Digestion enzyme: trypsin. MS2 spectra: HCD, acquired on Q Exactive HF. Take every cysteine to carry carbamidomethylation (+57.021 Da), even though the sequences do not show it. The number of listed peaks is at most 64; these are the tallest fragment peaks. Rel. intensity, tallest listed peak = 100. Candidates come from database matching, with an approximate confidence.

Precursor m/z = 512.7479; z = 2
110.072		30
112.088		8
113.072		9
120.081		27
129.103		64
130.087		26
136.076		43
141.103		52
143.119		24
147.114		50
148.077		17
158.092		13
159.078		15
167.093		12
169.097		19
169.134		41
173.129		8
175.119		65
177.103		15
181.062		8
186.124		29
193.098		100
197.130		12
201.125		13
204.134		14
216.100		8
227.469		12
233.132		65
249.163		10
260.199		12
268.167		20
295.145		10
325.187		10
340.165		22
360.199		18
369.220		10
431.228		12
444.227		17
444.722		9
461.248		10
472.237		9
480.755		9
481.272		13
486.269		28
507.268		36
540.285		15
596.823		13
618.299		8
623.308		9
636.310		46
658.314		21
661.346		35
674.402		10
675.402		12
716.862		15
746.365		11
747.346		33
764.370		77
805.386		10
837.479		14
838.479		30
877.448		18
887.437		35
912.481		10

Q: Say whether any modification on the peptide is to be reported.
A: Yes, this peptide carries oxidation on M1.

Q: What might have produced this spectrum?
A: M[Oxidation]LQEFGQR
Conf.: 0.99
Other possibilities: n/a

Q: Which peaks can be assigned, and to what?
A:
175.119  y1
360.199  y3
507.268  y4
636.310  y5
764.370  y6
877.448  y7
158.092  y1-NH3
618.299  y5-H2O
746.365  y6-H2O
747.346  y6-NH3
197.130  b2-CH4SO
325.187  b3-CH4SO
233.132  a2
112.088  immonium R-NH3
120.081  immonium F